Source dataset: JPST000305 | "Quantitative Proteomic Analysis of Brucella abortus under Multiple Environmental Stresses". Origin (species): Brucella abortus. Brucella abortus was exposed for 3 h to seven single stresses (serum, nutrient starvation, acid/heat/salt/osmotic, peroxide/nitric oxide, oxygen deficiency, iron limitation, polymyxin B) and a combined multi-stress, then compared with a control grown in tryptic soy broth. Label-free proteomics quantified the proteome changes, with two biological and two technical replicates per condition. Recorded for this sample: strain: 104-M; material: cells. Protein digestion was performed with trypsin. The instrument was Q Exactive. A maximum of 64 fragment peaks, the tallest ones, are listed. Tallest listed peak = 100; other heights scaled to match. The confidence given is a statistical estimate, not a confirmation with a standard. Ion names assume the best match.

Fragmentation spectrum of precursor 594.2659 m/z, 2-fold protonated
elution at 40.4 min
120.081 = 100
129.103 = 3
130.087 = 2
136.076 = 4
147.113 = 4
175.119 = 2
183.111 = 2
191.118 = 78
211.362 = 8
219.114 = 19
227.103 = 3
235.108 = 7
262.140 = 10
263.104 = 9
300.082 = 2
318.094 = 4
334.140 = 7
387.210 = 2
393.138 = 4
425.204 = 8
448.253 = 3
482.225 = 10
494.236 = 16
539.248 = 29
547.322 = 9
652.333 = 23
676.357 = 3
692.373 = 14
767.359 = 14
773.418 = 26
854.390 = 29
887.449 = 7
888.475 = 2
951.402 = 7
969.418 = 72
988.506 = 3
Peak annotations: {"y1 +K": 147.113, "y2 +D": 262.140, "y3 +Y": 425.204, "y4 +G": 482.225, "y5 +G": 539.248, "y6 +L": 652.333, "y7 +D": 767.359, "y8 +S": 854.390, "y9 +D": 969.418, "b2 +AF": 219.114, "b3 +D": 334.140, "y1-H2O": 129.103, "y1-NH3": 130.087, "y9-H2O": 951.402, "a2": 191.118, "internal FD-CO": 235.108, "internal FD": 263.104, "internal DSD-H2O": 300.082, "internal DSD": 318.094, "imm(F)": 120.081, "imm(Y)": 136.076}
Matches:
#1 AFDSDLGGYDK, 99%
Modifications: none; Formula: C52H74N12O20; Monoisotopic mass: 1186.5142 Da; Matched intensity: 81%; From protein: Superoxide dismutase (BruAb1_0588, Q57EG8); Position in protein: 100-110; Organism: Brucella abortus; Precursor neutral mass: 1186.517 Da; Order not shown by the fragments: A1-F2
Likely interfering peptide: HADVAVVVTNPEVSSVR, 3+, precursor 593.65. Ions: y1 175.119, y4 448.253, b5 494.236, y5 547.322, b7 692.373, y7 773.418, y9 988.506